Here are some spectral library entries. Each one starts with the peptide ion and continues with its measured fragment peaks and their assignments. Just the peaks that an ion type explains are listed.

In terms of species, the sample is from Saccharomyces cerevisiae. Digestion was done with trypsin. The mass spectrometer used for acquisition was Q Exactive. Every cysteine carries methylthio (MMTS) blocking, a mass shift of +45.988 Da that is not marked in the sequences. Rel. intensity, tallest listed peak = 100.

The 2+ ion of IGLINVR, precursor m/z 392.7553
72.081 6 Imm-V
86.097 100 Imm-L/I
143.117 4 a2
158.092 1 y1-NH3
171.113 7 b2
175.119 7 y1
257.161 2 y2-NH3
274.187 1 y2
284.197 2 b3
371.204 2 y3-NH3
388.230 10 y3
501.313 13 y4
614.396 9 y5
654.397 1 y6-NH3
671.417 36 y6
Probability: 99%

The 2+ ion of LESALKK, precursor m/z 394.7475
84.044 9 Imm-E-H2O
84.081 10 Imm-K-NH3
86.096 100 Imm-L/I
102.055 10 Imm-E
129.102 34 y1-H2O
130.086 4 y1-NH3
147.112 8 y1
215.138 43 a2
243.132 17 b2
275.207 7 y2
288.116 2 internal ESA
388.291 6 y3
459.326 2 y4
546.357 37 y5
657.381 4 y6-H2O
675.395 14 y6
Probability: 99%

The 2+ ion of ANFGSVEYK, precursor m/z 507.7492
72.082 23 Imm-V
84.081 21 Imm-K-NH3
87.056 6 Imm-N
101.108 2 Imm-K
120.081 100 Imm-F
129.103 40 y1-H2O
130.086 17 y1-NH3
136.076 12 Imm-Y
147.113 35 y1
158.093 14 a2
169.061 47 b2-NH3
177.102 5 internal FG-CO
186.088 97 b2
187.108 7 internal SV
201.123 4 internal VE-CO
205.096 10 internal FG
226.119 8 internal GSV-H2O
229.119 6 internal VE
234.124 14 internal NF-CO
244.129 3 internal GSV
262.119 4 internal NF
274.119 7 internal FGS-H2O
292.130 5 internal FGS
292.165 6 y2-H2O
310.177 61 y2
316.151 6 internal SVE
333.156 4 b3
373.173 10 internal GSVE
421.209 21 y3-H2O
439.219 23 y3
538.288 15 y4
625.320 34 y5
664.333 6 y6-H2O
682.341 80 y6
811.394 3 y7-H2O
829.410 49 y7
926.426 6 y8-NH3
Probability: 99%